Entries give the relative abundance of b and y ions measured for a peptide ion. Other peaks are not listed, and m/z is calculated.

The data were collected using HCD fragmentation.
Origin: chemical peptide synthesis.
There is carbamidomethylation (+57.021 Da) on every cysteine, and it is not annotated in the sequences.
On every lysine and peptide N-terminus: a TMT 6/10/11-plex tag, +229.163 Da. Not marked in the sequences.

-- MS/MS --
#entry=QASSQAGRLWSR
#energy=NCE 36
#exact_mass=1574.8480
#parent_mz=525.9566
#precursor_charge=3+
mz,Relative (%),Annotation
175.1190,100,y1
262.1510,17,y2
358.2288,50,b1
429.2659,50,b2
448.2303,33,y3
508.2777,50,b8(2+)
516.2979,83,b3
561.3143,50,y4
564.8198,17,b9(2+)
603.3300,50,b4
609.8206,67,y11(2+)
657.8594,33,b10(2+)
701.3754,83,b11(2+)
731.3885,33,b5

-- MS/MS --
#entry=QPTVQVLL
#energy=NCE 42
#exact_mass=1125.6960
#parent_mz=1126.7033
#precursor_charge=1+
mz,Relative (%),Annotation
245.1860,1,y2
358.2288,100,b1
455.2816,11,b2
556.3292,27,b3
655.3976,13,b4
672.4291,4,y6
783.4562,11,b5

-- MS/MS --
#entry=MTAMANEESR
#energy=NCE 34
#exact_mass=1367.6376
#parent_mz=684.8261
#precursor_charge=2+
mz,Relative (%),Annotation
175.1190,61,y1
262.1510,100,y2
361.2107,42,b1
391.1936,23,y3
462.2584,21,b2
533.2955,35,b3
664.3360,49,b4
705.3162,19,y6
735.3731,52,b5
849.4160,38,b6
907.3938,38,y8
978.4586,40,b7
1008.4415,82,y9
1107.5012,62,b8
1194.5332,20,b9

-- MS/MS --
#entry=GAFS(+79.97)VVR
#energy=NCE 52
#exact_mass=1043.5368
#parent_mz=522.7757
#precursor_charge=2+
mz,Relative (%),Annotation
175.1190,100,y1
274.1874,9,y2
287.1917,23,b1
358.2288,53,b2
373.2558,4,y3
505.2972,22,b3

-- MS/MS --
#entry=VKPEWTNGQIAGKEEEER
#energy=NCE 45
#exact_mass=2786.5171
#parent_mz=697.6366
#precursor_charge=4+
mz,Relative (%),Annotation
175.1190,100,y1
304.1616,69,y2
329.2386,52,b1
343.7519,45,b2(2+)
433.2041,21,y3
456.7996,97,b4(2+)
549.8392,34,b5(2+)
553.2880,7,y7(2+)
562.2467,23,y4
588.8065,14,y8(2+)
600.3631,21,b6(2+)
645.3486,12,y9(2+)
657.3845,19,b7(2+)
685.8953,32,b8(2+)
691.2893,13,y5
737.8886,8,y11(2+)
749.9246,14,b9(2+)
794.9100,6,y12(2+)
845.4339,13,y13(2+)
912.5919,12,b4
938.4736,8,y14(2+)
1048.5472,4,y6
1051.5212,10,y16(2+)
1105.5687,17,y7
1176.6058,23,y8
1289.6898,13,y9
1474.7699,4,y11

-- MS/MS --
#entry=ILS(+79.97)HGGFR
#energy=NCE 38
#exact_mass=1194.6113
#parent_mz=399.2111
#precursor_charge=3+
mz,Relative (%),Annotation
175.1190,50,y1
287.1483,7,y5(2+)
322.1874,4,y2
343.2543,62,b1
379.2088,14,y3
436.2303,100,y4
456.3383,18,b2
573.2892,4,y5